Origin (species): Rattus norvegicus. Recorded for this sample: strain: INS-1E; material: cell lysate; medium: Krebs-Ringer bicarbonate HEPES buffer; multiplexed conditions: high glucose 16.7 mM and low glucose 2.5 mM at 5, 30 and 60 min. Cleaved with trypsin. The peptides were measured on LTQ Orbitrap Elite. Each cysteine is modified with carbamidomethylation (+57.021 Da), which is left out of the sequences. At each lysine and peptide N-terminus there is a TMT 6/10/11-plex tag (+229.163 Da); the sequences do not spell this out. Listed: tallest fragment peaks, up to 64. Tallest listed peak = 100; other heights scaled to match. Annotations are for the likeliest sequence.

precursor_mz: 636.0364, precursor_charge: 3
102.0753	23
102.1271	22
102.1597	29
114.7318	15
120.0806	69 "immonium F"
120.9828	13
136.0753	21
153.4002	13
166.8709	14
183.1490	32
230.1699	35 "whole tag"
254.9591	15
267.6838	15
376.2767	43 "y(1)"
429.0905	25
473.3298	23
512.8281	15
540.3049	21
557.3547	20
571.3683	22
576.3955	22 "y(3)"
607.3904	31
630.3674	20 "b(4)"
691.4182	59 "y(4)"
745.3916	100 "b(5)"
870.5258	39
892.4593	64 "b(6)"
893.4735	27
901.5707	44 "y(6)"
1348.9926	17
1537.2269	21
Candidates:
1. SEALDFIPIDSLK: almost certain, 99%
Explained intensity: 49% | Backbone bonds with an ion: 7 of 12 | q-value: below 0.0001 | Precursor neutral mass: 1905.087 Da | Order not fixed by the main ion series: S1-L4, P8-I9, S11-L12